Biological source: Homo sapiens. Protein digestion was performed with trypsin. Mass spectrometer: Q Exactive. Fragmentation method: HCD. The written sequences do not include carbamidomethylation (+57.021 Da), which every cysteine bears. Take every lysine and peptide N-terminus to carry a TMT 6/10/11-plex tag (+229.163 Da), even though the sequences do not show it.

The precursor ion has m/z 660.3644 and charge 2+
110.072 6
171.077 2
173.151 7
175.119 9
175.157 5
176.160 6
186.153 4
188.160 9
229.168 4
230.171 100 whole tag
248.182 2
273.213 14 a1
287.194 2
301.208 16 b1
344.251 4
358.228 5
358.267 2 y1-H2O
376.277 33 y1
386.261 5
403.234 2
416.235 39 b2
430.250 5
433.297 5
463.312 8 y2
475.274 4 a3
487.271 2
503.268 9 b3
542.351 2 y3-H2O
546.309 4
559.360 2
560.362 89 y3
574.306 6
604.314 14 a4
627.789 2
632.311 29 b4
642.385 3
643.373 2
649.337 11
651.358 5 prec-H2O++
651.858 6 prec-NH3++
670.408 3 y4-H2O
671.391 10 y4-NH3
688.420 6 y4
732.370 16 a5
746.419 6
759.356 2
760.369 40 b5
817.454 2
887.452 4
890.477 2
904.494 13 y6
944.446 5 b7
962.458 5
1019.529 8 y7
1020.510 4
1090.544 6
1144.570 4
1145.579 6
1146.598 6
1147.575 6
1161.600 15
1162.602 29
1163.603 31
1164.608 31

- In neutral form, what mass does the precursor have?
  A neutral mass of 1318.714 Da follows from (m/z − 1.00728) × 2.

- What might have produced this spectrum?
  1. ADSEQPSK - very high, 99%

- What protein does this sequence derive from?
  Deoxynucleoside triphosphate triphosphohydrolase SAMHD1 (SAMHD1, Q9Y3Z3), residues 4 to 11.

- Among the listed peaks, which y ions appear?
  y1, y2, y3, y4, y6 and y7.